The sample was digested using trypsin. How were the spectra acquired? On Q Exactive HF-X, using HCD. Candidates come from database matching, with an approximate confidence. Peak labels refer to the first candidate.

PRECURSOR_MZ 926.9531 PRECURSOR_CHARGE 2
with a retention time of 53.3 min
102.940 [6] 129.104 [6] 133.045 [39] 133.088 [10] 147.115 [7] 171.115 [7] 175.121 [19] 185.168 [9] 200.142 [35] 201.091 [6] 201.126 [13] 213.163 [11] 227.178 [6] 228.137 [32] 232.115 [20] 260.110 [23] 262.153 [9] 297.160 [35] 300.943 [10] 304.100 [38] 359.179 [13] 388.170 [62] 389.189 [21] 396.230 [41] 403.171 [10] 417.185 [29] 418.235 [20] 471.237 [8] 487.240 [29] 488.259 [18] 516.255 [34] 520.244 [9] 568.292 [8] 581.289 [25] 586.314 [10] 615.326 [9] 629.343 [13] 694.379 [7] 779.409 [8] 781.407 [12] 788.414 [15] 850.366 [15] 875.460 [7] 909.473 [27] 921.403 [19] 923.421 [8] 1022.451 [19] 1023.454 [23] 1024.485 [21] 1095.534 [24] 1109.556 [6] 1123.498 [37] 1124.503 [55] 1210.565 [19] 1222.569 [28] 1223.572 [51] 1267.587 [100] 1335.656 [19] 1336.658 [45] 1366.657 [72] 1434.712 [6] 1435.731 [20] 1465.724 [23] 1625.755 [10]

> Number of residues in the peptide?
Its length is 16 residues.

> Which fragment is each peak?
* 175.121 = y1
* 581.289 = y4
* 694.379 = y5
* 781.407 = y6
* 909.473 = y7
* 1095.534 = y9
* 1210.565 = y10
* 1267.587 = y11
* 1366.657 = y12
* 1465.724 = y13
* 1625.755 = y14
* 228.137 = b2
* 388.170 = b3
* 487.240 = b4
* 586.314 = b5
* 200.142 = a2
* 359.179 = int. C(cam)VV
* 133.045 = immonium C(cam)

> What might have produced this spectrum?
1. NLC(cam)VVGDADQSIYGWR (confident)
Further peaks fit a co-eluting peptide: GMDIVIVTTANTDEESR (2+), giving y2 262.153, b3 304.100, b4 417.185, b5 516.255, y4 520.244, b6 629.343, y7 850.366, y8 921.403, y9 1022.451, y10 1123.498, y11 1222.569, y12 1335.656